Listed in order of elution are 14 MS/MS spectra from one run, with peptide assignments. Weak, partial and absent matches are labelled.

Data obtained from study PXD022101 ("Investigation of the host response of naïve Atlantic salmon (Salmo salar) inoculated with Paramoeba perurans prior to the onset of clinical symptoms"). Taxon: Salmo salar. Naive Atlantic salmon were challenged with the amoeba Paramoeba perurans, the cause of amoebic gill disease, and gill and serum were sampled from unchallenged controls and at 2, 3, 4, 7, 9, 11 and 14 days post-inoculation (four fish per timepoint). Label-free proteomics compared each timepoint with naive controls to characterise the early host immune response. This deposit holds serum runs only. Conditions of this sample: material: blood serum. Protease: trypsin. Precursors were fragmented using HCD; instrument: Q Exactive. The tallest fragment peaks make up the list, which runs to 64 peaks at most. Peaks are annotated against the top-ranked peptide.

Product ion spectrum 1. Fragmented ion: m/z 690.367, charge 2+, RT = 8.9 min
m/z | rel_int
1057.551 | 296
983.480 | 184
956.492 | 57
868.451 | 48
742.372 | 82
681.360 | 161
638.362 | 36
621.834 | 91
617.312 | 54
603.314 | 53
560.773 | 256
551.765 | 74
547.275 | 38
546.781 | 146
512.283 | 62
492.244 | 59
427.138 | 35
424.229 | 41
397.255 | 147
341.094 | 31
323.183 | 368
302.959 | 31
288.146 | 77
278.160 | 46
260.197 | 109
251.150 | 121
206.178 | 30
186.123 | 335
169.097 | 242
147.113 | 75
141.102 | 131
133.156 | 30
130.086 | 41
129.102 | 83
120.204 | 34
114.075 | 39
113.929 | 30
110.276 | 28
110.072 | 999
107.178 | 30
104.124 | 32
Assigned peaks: 147.11: y1 | 260.20: y2 | 397.26: y3 | 512.28: y4 | 742.37: y6 | 1057.55: y9 | 621.83: y10(2+) | 323.18: b2 | 424.23: b3 | 638.36: b5 | 868.45: b7 | 983.48: b8 | 492.24: b8(2+) | 560.77: b9(2+) | 617.31: b10(2+) | 129.10: y1-H2O | 130.09: y1-NH3 | 551.77: b9-H2O(2+) | 681.36: precursor-H2O(2+) | 251.15: int(HL) | 110.07: immonium H
Candidate: HK(cam)TTITEDHLK
Assignment confidence: favoured
Neutral mass: 1378.719 Da

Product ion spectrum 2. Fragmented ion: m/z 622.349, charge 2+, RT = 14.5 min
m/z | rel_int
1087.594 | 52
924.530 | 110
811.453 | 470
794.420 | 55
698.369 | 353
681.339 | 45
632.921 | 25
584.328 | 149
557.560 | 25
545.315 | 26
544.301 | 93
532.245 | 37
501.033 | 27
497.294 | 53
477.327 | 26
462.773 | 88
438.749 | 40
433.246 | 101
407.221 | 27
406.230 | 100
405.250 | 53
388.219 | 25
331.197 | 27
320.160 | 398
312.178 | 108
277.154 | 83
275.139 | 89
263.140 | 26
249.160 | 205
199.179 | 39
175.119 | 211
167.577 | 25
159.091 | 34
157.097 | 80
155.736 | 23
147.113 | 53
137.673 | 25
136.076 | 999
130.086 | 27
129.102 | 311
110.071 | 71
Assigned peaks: 175.12: y1 | 312.18: y2 | 497.29: y3 | 584.33: y4 | 698.37: y5 | 811.45: y6 | 406.23: y6(2+) | 924.53: y7 | 462.77: y7(2+) | 1087.59: y8 | 544.30: y8(2+) | 157.10: b2 | 320.16: b3 | 433.25: b4 | 681.34: y5-NH3 | 794.42: y6-NH3 | 129.10: a2 | 405.25: a4 | 249.16: int(YI-CO) | 263.14: int(VY) | 277.15: int(YI) | 110.07: immonium H | 136.08: immonium Y
Candidate: GVYILNSK(cam)HR
Assignment confidence: favoured
Neutral mass: 1242.683 Da

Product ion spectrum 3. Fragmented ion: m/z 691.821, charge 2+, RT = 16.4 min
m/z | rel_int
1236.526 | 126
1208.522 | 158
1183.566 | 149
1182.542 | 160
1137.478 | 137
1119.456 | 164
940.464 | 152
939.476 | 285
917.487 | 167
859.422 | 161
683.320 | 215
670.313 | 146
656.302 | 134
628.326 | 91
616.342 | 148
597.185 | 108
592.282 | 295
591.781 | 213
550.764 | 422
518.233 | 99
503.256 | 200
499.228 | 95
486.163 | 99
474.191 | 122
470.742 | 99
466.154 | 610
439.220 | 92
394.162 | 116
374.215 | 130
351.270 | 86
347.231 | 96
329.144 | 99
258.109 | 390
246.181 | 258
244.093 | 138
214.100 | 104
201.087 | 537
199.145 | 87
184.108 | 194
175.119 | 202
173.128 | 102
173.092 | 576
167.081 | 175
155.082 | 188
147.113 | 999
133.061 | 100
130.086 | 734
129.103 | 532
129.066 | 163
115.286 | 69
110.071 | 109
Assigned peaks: 147.11: y1 | 246.18: y2 | 347.23: y3 | 917.49: y9 | 1182.54: y12 | 591.78: y12(2+) | 656.30: y13(2+) | 201.09: b2 | 258.11: b3 | 329.14: b4 | 466.15: b5 | 1137.48: b12 | 1236.53: b13 | 129.10: y1-H2O | 130.09: y1-NH3 | 1119.46: b12-H2O | 173.09: a2 | 683.32: precursor-NH3(2+) | 129.07: int(GA) | 592.28: y12(2+) M+1
Candidate: AEGADPTEATATVK, carrying a sodium ion in place of a proton (+21.982 Da) at an undetermined site
Assignment confidence: probable
Neutral mass: 1381.627 Da

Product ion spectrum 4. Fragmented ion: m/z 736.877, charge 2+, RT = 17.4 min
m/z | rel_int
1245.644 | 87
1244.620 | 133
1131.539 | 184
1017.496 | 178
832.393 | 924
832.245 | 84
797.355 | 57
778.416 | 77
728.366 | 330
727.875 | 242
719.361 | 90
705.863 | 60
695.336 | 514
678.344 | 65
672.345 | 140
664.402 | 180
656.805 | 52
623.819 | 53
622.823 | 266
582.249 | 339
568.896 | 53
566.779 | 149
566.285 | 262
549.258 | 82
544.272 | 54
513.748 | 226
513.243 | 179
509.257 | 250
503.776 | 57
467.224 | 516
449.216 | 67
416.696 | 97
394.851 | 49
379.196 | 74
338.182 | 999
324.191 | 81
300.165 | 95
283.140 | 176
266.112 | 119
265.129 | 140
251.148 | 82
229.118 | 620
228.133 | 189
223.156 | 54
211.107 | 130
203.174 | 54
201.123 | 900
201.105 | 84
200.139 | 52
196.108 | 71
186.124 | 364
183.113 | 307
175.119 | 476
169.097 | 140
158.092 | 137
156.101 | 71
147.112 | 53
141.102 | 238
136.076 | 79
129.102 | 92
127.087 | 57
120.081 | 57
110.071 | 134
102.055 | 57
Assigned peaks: 175.12: y1 | 338.18: y2 | 467.22: y3 | 582.25: y4 | 695.34: y5 | 832.39: y6 | 416.70: y6(2+) | 1017.50: y7 | 509.26: y7(2+) | 1131.54: y8 | 566.29: y8(2+) | 1244.62: y9 | 622.82: y9(2+) | 672.35: y10(2+) | 229.12: b2 | 778.42: b6 | 503.78: b8(2+) | 158.09: y1-NH3 | 449.22: y3-H2O | 211.11: b2-H2O | 324.19: b3-H2O | 102.06: a1 | 201.12: a2 | 727.88: precursor-H2O(2+) | 728.37: precursor-NH3(2+) | 200.14: int(LN-CO) | 223.16: int(HI-CO) | 228.13: int(LN) | 251.15: int(HI) | 300.17: int(NK(cam)) | 110.07: immonium H | 136.08: immonium Y
Candidate: EVLNK(cam)HIDEYR
Assignment confidence: favoured
Neutral mass: 1471.739 Da

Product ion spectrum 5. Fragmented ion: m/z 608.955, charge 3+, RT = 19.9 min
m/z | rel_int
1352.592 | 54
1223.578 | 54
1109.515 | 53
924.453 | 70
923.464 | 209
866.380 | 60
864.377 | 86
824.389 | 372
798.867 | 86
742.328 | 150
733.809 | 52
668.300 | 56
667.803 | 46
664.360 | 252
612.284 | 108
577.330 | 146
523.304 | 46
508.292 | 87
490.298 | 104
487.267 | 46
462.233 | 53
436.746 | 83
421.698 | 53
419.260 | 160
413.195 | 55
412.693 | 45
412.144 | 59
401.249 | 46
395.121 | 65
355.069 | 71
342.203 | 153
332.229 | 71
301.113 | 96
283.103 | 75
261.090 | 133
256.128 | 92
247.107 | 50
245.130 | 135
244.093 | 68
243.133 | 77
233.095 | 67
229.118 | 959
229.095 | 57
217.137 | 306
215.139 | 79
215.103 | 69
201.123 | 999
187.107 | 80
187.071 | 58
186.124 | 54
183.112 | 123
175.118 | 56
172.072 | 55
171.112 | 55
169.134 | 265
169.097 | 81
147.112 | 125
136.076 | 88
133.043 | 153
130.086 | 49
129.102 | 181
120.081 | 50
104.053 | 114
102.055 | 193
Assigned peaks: 147.11: y1 | 332.23: y2 | 419.26: y3 | 490.30: y4 | 577.33: y5 | 664.36: y6 | 824.39: y7 | 412.69: y7(2+) | 923.46: y8 | 462.23: y8(2+) | 1109.52: y10 | 1223.58: y11 | 612.28: y11(2+) | 1352.59: y12 | 742.33: y13(2+) | 798.87: y14(2+) | 229.12: b2 | 342.20: b3 | 129.10: y1-H2O | 130.09: y1-NH3 | 401.25: y3-H2O | 667.80: y12-H2O(2+) | 668.30: y12-NH3(2+) | 733.81: y13-NH3(2+) | 201.12: a2 | 172.07: int(NG) | 187.07: int(GE) | 215.14: int(EL-CO) | 217.14: int(LM-CO) | 233.10: int(ME-CO) | 243.13: int(EL) | 244.09: int(EN) | 245.13: int(LM) | 261.09: int(ME) | 283.10: int(ENG-H2O) | 301.11: int(ENG) | 102.06: immonium E | 104.05: immonium M | 133.04: immonium C(cam)
Candidate: VELMENGEVC(cam)SSASK(cam)K
Assignment confidence: probable
PTMs: carbamidomethylation on C10 and carbamidomethylation on K15 | Neutral mass: 1823.843 Da

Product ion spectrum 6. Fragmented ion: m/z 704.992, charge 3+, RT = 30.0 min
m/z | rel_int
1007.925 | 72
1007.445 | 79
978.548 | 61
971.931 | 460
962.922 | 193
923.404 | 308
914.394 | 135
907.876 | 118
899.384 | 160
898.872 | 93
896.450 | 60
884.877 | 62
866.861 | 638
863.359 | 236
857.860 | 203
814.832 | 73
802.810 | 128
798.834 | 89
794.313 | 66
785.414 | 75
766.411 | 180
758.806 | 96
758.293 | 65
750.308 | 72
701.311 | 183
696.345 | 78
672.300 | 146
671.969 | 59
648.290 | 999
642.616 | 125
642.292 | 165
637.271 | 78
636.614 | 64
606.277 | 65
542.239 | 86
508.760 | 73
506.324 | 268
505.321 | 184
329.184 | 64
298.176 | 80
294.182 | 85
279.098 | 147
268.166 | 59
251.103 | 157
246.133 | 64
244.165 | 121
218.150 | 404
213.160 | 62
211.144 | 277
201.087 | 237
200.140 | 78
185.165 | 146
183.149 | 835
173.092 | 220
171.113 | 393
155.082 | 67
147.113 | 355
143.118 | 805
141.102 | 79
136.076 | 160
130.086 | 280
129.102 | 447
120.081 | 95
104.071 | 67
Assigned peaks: 147.11: y1 | 218.15: y2 | 701.31: y13(2+) | 866.86: y16(2+) | 923.40: y17(2+) | 971.93: y18(2+) | 648.29: y18(3+) | 1007.45: y19(2+) | 671.97: y19(3+) | 171.11: b2 | 268.17: b3 | 129.10: y1-H2O | 130.09: y1-NH3 | 200.14: y2-H2O | 329.18: y3-H2O | 750.31: y14-NH3(2+) | 814.83: y15-NH3(2+) | 857.86: y16-H2O(2+) | 914.39: y17-H2O(2+) | 962.92: y18-H2O(2+) | 143.12: a2 | 298.18: int(PLS) | 120.08: immonium F
Candidate: VAPLSEDFKGQMGPAAEEAK and a calcium ion in place of two protons (+37.947 Da), position not fixed by the fragments
Assignment confidence: uncertain
Neutral mass: 2111.954 Da

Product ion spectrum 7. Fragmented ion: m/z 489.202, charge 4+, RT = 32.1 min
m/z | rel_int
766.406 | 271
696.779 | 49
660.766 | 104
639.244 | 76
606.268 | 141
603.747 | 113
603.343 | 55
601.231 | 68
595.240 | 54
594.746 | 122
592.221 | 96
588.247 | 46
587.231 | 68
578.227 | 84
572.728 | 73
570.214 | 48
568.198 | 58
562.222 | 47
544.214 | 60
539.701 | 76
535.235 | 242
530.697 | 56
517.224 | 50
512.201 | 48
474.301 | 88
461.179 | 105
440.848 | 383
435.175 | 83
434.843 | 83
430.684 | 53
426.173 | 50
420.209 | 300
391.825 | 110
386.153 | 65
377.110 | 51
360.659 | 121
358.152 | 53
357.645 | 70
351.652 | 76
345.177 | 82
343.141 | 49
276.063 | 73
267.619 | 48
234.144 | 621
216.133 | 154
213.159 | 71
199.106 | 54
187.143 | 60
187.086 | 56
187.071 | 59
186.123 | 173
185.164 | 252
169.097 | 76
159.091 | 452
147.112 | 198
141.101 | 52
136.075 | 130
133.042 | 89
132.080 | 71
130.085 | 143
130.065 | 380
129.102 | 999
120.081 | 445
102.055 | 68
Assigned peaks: none made
Candidate: not identified
Neutral mass: 1952.779 Da

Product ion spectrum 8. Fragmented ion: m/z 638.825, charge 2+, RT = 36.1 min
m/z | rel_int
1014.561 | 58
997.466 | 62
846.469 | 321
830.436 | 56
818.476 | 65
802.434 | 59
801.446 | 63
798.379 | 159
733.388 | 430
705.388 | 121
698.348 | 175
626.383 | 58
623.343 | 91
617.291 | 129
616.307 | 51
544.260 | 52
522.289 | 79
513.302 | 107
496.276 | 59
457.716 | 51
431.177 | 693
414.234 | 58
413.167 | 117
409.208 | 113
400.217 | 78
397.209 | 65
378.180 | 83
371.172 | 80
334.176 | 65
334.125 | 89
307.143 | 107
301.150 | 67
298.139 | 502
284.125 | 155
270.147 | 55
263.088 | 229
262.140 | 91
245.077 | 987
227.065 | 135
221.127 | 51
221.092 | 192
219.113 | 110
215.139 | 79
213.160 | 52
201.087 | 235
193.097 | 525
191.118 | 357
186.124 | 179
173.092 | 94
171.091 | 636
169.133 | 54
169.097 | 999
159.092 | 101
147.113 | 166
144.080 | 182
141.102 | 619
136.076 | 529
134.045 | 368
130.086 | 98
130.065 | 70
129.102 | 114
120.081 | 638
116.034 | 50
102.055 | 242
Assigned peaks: 134.05: y1 | 263.09: y2 | 334.13: y3 | 431.18: y4 | 544.26: y5 | 221.09: b2 | 334.18: b3 | 733.39: b6 | 846.47: b7 | 1014.56: b9 | 116.03: y1-H2O | 245.08: y2-H2O | 413.17: y4-H2O | 616.31: b5-H2O | 617.29: b5-NH3 | 193.10: a2 | 818.48: a7 | 298.14: int(PAE) | 400.22: int(DK(cam)V) | 414.23: int(LDK(cam)) | 513.30: int(LDK(cam)V) | 102.06: immonium E | 136.08: immonium Y
Candidate: GYLDK(cam)VLPAED
Assignment confidence: favoured
Neutral mass: 1275.635 Da

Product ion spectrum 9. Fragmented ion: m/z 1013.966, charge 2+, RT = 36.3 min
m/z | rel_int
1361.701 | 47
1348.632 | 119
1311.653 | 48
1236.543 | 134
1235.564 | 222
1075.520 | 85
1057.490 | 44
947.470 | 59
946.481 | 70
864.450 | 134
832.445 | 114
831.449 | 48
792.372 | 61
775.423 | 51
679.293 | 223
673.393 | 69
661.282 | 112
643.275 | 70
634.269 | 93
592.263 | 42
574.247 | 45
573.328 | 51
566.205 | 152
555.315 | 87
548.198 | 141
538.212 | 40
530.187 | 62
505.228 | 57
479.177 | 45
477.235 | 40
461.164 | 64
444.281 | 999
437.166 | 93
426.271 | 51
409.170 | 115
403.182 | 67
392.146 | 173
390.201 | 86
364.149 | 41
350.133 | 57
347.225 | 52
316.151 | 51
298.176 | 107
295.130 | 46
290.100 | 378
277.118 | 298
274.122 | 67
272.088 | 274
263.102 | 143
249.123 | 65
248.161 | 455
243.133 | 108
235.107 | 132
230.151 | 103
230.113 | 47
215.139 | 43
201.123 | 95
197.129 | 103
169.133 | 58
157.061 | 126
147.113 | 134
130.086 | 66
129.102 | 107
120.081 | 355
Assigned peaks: 147.11: y1 | 248.16: y2 | 347.23: y3 | 444.28: y4 | 573.33: y5 | 775.42: y7 | 832.45: y8 | 947.47: y9 | 1075.52: y10 | 1235.56: y11 | 1348.63: y12 | 290.10: b3 | 437.17: b4 | 566.21: b5 | 679.29: b6 | 792.37: b7 | 129.10: y1-H2O | 130.09: y1-NH3 | 230.15: y2-H2O | 426.27: y4-H2O | 555.32: y5-H2O | 157.06: b2-H2O | 272.09: b3-H2O | 548.20: b5-H2O | 661.28: b6-H2O | 409.17: a4 | 538.21: a5 | 169.13: int(PV-CO) | 197.13: int(PV) | 201.12: int(VT) | 215.14: int(EL-CO) | 235.11: int(DF-CO) | 243.13: int(EL) | 249.12: int(FE-CO) | 263.10: int(DF) | 274.12: int(LC(cam)) | 277.12: int(FE) | 298.18: int(PVT) | 350.13: int(SDF) | 390.20: int(FEL) | 392.15: int(DFE) | 479.18: int(SDFE) | 505.23: int(DFEL) | 120.08: immonium F
Candidate: SSDFELLC(cam)QDGTTQ(deam)PVTK
Assignment confidence: probable
Next best: SSDFELLC(cam)Q(deam)DGTTQPVTK (outside chance)
PTMs: carbamidomethylation on C8 and deamidation on Q14 | Neutral mass: 2025.917 Da

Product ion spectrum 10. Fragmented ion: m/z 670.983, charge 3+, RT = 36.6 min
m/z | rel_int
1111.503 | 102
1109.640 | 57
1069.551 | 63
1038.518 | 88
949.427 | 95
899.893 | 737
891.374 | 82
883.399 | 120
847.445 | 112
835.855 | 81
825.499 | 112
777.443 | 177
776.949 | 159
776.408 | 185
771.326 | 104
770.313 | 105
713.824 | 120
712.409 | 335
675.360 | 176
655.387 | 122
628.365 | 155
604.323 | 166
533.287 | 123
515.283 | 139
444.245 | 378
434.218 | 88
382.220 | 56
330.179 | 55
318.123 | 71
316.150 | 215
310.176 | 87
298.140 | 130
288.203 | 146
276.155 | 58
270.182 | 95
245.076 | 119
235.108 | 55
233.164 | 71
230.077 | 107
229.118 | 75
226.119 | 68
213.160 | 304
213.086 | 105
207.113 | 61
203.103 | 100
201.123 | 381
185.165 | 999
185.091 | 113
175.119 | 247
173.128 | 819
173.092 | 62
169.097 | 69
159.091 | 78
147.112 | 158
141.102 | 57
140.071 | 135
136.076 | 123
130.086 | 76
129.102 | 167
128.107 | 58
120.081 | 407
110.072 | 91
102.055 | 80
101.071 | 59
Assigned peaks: 175.12: y1 | 434.22: y3 | 533.29: y4 | 604.32: y5 | 675.36: y6 | 776.41: y7 | 847.45: y8 | 899.89: y16(2+) | 949.43: y17(2+) | 213.16: b2 | 270.18: b3 | 318.12: y2-NH3 | 891.37: y16-NH3(2+) | 185.17: a2 | 101.07: immonium Q | 102.06: immonium E | 159.09: immonium W
Candidate: IVGAEDWNQEATAAVVC(cam)R, carrying a sodium ion in place of a proton (+21.982 Da) at an undetermined site
Assignment confidence: probable
Species: Salmo salar | Neutral mass: 2009.927 Da

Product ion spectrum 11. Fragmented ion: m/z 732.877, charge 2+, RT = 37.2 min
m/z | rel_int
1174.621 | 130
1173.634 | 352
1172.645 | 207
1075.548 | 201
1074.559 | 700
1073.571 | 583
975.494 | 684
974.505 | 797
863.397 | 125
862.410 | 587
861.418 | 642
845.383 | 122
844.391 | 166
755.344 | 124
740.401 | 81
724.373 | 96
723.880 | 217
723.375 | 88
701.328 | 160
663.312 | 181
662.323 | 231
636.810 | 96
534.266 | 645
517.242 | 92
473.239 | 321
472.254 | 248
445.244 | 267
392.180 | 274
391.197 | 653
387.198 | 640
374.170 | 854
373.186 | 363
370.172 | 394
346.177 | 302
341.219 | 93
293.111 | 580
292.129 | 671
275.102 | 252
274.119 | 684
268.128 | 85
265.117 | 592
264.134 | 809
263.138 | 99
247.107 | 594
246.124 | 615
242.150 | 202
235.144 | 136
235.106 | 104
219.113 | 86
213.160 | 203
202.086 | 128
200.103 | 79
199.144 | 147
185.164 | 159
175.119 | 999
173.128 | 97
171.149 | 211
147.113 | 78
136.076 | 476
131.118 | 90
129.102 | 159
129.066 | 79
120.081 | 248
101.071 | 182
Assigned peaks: 175.12: y1 | 387.20: y3 | 534.27: y4 | 663.31: y5 | 862.41: y7 | 975.49: y8 | 1074.56: y9 | 1173.63: y10 | 292.13: b2 | 391.20: b3 | 370.17: y3-NH3 | 517.24: y4-NH3 | 844.39: y7-H2O | 845.38: y7-NH3 | 274.12: b2-H2O | 275.10: b2-NH3 | 373.19: b3-H2O | 374.17: b3-NH3 | 472.25: b4-H2O | 473.24: b4-NH3 | 101.07: a1 | 264.13: a2 | 723.88: precursor-H2O(2+) | 171.15: int(VV-CO) | 185.16: int(VL-CO) | 199.14: int(VV) | 200.10: int(QA) | 213.16: int(VL) | 235.14: int(YV-CO) | 242.15: int(LQ) | 263.14: int(YV) | 341.22: int(VLQ) | 120.08: immonium F | 136.08: immonium Y
Candidate: QYVVLQAQ(deam)FPDR
Assignment confidence: favoured
Next best: QYVVLQ(deam)AQFPDR (outside chance)
Neutral mass: 1463.739 Da

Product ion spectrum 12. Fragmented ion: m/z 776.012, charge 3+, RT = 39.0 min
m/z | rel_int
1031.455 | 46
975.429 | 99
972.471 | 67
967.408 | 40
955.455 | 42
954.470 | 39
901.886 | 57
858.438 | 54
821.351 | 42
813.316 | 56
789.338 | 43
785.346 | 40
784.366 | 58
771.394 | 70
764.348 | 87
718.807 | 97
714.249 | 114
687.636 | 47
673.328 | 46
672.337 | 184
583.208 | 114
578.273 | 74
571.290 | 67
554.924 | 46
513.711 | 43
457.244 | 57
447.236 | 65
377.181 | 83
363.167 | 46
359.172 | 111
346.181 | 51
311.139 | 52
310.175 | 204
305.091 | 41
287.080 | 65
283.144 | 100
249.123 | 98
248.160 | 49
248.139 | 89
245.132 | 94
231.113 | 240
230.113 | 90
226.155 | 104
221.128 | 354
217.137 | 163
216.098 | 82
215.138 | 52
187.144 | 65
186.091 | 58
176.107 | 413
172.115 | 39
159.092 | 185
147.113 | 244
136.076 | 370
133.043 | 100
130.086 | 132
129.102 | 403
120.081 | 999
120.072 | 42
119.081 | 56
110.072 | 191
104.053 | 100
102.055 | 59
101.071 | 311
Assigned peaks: 147.11: y1 | 310.18: y2 | 457.24: y3 | 571.29: y4 | 672.34: y5 | 771.39: y6 | 858.44: y7 | 972.47: y8 | 901.89: y15(2+) | 975.43: y16(2+) | 249.12: b2 | 377.18: b3 | 1031.46: b8 | 129.10: y1-H2O | 130.09: y1-NH3 | 954.47: y8-H2O | 955.46: y8-NH3 | 231.11: b2-H2O | 359.17: b3-H2O | 221.13: a2 | 216.10: int(NT) | 230.11: int(TQ) | 283.14: int(FY-CO) | 311.14: int(FY) | 363.17: int(TNF) | 101.07: immonium Q | 102.06: immonium E | 120.08: immonium F | 136.08: immonium Y
Candidate: FTQFYENTATENSVTNFYK + a sodium ion in place of a proton (+21.982 Da) (site open)
Assignment confidence: probable
Species: Salmo salar | Neutral mass: 2325.014 Da

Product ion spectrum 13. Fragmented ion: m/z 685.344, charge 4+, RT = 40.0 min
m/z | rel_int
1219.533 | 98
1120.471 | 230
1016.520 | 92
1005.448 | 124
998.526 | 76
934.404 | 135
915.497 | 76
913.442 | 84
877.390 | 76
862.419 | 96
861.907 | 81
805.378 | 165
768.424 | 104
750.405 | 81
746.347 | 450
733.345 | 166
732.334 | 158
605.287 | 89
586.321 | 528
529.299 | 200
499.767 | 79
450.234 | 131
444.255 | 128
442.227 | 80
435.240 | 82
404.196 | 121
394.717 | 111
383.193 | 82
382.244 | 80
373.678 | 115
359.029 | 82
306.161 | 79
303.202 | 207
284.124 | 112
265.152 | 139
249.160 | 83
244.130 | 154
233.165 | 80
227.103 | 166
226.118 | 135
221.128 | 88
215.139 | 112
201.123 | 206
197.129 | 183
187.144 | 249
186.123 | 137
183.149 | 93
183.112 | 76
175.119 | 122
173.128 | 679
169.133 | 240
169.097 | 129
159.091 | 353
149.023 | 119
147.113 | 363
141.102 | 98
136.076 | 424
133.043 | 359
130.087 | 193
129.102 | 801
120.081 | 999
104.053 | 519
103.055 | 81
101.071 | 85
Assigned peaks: 147.11: y1 | 303.20: y3 | 529.30: y5 | 265.15: y5(2+) | 586.32: y6 | 746.35: y7 | 373.68: y7(2+) | 877.39: y8 | 934.40: y9 | 1005.45: y10 | 1120.47: y11 | 1219.53: y12 | 805.38: y15(2+) | 861.91: y16(2+) | 197.13: b2 | 768.42: b7 | 915.50: b8 | 129.10: y1-H2O | 130.09: y1-NH3 | 750.41: b7-H2O | 998.53: b9-H2O | 499.77: b9-H2O(2+) | 169.13: a2 | 187.14: int(TL-CO) | 215.14: int(TL) | 227.10: int(PE) | 244.13: int(DK) | 284.12: int(GPE) | 382.24: int(PVK(cam)) | 383.19: int(PEGV) | 104.05: immonium M | 120.08: immonium F | 133.04: immonium C(cam)
Candidate: VPVK(cam)EGTFTLFDKVDAGMC(cam)GPEGVK
Assignment confidence: uncertain
Neutral mass: 2737.347 Da

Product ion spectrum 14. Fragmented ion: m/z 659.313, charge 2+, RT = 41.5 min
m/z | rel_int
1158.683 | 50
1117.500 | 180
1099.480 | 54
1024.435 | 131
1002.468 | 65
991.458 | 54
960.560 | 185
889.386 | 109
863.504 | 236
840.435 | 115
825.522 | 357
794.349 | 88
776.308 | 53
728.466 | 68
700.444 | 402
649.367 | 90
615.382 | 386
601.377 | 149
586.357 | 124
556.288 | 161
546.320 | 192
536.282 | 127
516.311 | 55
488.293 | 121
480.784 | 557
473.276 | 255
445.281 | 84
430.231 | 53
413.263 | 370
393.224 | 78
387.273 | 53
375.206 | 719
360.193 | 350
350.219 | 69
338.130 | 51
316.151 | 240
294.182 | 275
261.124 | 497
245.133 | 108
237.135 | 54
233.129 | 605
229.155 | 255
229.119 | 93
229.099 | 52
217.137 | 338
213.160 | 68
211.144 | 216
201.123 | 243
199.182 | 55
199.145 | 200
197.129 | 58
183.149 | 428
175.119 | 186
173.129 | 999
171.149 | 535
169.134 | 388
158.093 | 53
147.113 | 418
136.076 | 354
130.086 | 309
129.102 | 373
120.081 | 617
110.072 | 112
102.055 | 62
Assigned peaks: 147.11: y1 | 294.18: y2 | 776.31: y6 | 889.39: y7 | 1002.47: y8 | 1117.50: y9 | 201.12: b2 | 316.15: b3 | 794.35: b7 | 1024.44: b9 | 129.10: y1-H2O | 130.09: y1-NH3 | 1099.48: y9-H2O | 173.13: a2 | 102.06: immonium E | 120.08: immonium F
Candidate: SIDLLDDTEFK with a sodium ion in place of a proton (+21.982 Da); the site is not settled
Assignment confidence: probable
Species: Salmo salar | Neutral mass: 1316.611 Da